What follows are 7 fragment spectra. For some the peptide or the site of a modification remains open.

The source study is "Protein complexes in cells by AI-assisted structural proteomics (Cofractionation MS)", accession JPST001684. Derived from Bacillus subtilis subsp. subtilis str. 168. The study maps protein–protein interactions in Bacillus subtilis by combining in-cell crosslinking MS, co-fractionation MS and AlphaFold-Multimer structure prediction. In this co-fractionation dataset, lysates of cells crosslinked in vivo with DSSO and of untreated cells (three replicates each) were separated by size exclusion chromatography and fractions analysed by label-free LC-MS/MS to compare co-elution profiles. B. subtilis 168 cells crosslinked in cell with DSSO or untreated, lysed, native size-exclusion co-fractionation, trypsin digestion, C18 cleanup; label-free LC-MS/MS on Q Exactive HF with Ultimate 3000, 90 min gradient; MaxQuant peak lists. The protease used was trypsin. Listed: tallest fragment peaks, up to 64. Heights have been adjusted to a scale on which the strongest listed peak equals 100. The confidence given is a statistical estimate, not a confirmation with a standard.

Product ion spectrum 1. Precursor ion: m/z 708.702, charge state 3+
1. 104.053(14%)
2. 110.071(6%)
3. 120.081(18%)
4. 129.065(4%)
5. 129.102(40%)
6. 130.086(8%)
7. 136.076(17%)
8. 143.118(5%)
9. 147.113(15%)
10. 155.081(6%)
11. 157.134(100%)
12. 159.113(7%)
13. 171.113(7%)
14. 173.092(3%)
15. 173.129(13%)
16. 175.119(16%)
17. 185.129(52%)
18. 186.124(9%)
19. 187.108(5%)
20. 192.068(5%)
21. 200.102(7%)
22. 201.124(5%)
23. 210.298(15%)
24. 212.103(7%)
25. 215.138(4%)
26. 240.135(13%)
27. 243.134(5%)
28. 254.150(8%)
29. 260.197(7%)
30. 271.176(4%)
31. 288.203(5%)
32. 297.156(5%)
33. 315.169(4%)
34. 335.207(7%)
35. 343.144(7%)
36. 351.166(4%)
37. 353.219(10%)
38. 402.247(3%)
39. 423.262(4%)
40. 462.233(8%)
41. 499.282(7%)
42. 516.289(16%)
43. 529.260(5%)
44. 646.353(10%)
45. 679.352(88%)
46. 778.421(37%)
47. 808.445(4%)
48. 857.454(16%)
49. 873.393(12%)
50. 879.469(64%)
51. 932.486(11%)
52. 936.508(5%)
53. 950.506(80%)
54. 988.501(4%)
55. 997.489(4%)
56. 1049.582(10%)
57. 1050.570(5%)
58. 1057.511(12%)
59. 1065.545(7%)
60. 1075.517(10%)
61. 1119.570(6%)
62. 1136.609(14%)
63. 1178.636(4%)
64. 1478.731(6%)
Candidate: ALEGKFPNMSVATVYNNLR - 0.99
Theoretical neutral mass: 2123.0834 Da
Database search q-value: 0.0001
Labelled peaks: 104.05 = imm M; 120.08 = imm F; 136.08 = imm Y; 143.12 = internal VA-CO; 155.08 = internal AT-H2O; 157.13 = a2; 159.11 = internal SV-CO; 171.11 = internal VA; 173.09 = internal AT; 173.13 = internal TV-CO; 175.12 = y1; 185.13 = b2; 186.12 = internal GK; 187.11 = internal SV; 201.12 = internal TV; 212.10 = internal PN; 215.14 = internal LE-CO; 243.13 = internal LE; 271.18 = y2-NH3; 288.20 = y2; 315.17 = b6-NH3++; 343.14 = internal PNM; 402.25 = y3; 462.23 = internal EGKF; 499.28 = b5; 516.29 = y4; 529.26 = b10-H2O++; 646.35 = b6; 679.35 = y5; 778.42 = y6; 857.45 = b8; 879.47 = y7; 932.49 = y8-H2O; 950.51 = y8; 988.50 = b9; 1049.58 = y9; 1057.51 = b10-H2O; 1075.52 = b10; 1119.57 = y10-NH3; 1136.61 = y10; 1478.73 = y13

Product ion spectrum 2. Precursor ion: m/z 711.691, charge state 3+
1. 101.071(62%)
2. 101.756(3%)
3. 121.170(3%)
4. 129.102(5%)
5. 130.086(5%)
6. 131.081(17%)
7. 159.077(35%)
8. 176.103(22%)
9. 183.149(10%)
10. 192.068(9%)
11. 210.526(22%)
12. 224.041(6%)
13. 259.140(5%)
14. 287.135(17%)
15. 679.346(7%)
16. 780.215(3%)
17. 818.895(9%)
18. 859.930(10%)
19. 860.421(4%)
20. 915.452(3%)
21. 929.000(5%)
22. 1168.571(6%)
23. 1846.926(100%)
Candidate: TGQPLEVIERDTDRDNFK - 0.60; else something unlisted - 0.40
Labelled peaks: 101.07 = imm Q; 129.10 = y1-H2O; 130.09 = y1-NH3; 131.08 = a2; 159.08 = b2; 259.14 = a3; 287.14 = b3; 679.35 = y5; 818.90 = y13++; 915.45 = y15-NH3++; 1846.93 = y15

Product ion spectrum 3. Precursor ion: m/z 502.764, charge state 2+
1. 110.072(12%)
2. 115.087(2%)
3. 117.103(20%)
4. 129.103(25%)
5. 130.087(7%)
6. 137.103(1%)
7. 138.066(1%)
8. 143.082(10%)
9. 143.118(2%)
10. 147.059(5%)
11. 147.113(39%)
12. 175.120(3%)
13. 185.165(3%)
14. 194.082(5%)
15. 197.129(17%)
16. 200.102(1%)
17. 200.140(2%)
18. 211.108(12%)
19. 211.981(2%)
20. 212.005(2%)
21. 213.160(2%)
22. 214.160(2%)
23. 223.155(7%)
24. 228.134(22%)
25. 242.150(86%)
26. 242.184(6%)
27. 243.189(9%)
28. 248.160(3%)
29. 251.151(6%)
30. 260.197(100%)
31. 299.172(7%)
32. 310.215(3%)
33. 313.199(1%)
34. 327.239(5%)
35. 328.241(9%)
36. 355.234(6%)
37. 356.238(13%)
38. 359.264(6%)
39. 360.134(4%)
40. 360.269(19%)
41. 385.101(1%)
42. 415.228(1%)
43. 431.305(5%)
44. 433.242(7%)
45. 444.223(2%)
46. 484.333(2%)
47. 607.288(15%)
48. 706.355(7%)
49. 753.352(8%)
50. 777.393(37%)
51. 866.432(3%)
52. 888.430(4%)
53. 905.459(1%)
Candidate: VQAVC[+71.0371]GQTK - 0.90
Labelled peaks: 129.10 = y1-H2O; 130.09 = y1-NH3; 147.11 = y1; 200.14 = a2; 211.11 = b2-NH3; 228.13 = b2; 248.16 = y2; 299.17 = b3; 360.13 = internal C[+71.0371]GQ; 415.23 = y4-H2O; 433.24 = y4; 444.22 = y8-H2O++; 607.29 = y5; 706.36 = y6; 777.39 = y7; 888.43 = y8-NH3; 905.46 = y8

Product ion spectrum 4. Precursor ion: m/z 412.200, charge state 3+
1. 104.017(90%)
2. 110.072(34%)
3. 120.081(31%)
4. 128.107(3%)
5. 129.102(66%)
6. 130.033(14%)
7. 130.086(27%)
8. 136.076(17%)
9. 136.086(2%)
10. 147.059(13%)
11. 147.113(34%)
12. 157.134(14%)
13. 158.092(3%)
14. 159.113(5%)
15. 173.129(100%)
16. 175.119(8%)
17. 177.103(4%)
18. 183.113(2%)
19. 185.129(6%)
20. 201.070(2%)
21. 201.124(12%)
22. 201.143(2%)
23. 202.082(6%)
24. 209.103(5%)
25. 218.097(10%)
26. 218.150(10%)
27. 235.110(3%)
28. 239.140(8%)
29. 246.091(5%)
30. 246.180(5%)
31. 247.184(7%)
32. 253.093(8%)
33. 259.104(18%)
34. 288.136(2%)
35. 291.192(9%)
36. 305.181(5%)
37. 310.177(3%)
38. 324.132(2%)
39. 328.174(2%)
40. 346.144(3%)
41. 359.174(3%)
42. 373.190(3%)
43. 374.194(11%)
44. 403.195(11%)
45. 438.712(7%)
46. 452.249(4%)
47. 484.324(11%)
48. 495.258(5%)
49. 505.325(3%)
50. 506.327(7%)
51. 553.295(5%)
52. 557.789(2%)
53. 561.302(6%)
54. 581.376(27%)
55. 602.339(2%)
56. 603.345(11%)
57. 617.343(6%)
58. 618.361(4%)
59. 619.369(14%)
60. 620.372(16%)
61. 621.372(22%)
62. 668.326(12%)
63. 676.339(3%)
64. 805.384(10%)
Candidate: C[+71.0371]ALAHDTFSAK - 0.90
Labelled peaks: 110.07 = imm H; 120.08 = imm F; 129.10 = y1-H2O; 130.09 = y1-NH3; 147.06 = a1; 147.11 = y1; 201.12 = y2-NH3; 218.10 = a2; 218.15 = y2; 246.09 = b2; 305.18 = y3; 324.13 = internal AHD; 359.17 = b3; 403.20 = y7++; 438.71 = y8++; 452.25 = y4; 495.26 = y9++; 553.30 = y5; 668.33 = y6; 805.38 = y7

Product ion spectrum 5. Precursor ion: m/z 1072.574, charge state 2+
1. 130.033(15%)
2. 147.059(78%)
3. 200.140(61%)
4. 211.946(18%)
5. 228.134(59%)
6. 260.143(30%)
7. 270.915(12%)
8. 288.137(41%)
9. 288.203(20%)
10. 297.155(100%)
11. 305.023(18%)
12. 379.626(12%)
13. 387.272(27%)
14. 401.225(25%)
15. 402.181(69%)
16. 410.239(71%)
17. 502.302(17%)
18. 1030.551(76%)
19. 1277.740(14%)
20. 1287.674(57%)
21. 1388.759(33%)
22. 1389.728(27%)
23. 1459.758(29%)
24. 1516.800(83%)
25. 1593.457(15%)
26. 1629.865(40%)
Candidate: NIC[+71.0371]LLGATGSIGEQTLDVLR - 0.90
Labelled peaks: 200.14 = a2; 228.13 = b2; 260.14 = internal IC[+71.0371]-CO; 288.14 = internal IC[+71.0371]; 288.20 = y2; 387.27 = y3; 401.23 = internal IC[+71.0371]L; 402.18 = b3; 502.30 = y4; 1030.55 = y9; 1287.67 = y12; 1388.76 = y13; 1459.76 = y14; 1516.80 = y15; 1629.87 = y16

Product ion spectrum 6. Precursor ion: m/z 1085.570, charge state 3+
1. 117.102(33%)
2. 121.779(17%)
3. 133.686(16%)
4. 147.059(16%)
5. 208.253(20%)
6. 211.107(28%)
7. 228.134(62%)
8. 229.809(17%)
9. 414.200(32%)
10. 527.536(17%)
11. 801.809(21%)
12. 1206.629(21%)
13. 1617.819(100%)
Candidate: VQEGVGDGSLDIGVVVLPANEDIFHSFTIVK - 0.60; else something unlisted - 0.40
Labelled peaks: 211.11 = b2-NH3; 228.13 = b2; 414.20 = b4; 1206.63 = y10; 1617.82 = y14

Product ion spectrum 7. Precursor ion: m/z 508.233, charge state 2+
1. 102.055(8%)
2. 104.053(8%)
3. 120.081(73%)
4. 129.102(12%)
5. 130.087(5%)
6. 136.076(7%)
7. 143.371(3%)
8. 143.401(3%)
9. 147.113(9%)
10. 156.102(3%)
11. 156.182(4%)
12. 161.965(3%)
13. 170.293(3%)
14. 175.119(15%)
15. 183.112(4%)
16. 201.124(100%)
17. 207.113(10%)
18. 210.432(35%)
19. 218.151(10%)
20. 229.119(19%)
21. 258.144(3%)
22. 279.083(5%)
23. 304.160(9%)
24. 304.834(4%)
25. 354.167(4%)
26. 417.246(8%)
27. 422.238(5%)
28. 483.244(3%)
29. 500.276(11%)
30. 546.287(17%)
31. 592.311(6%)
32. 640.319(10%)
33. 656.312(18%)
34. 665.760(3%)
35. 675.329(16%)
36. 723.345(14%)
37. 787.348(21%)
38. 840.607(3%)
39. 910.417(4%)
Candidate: DLMM[Oxidation]SGFAK - 0.75; else DLM[Oxidation]MSGFAK - 0.20
Same sequence; the site is what is uncertain.
Labelled peaks, taking the likeliest candidate: 104.05 = imm M; 120.08 = imm F; 129.10 = y1-H2O; 130.09 = y1-NH3; 147.11 = y1; 201.12 = a2; 218.15 = y2; 229.12 = b2; 279.08 = internal MM[Oxidation]; 422.24 = y4; 592.31 = y6-CH4SO; 656.31 = y6; 787.35 = y7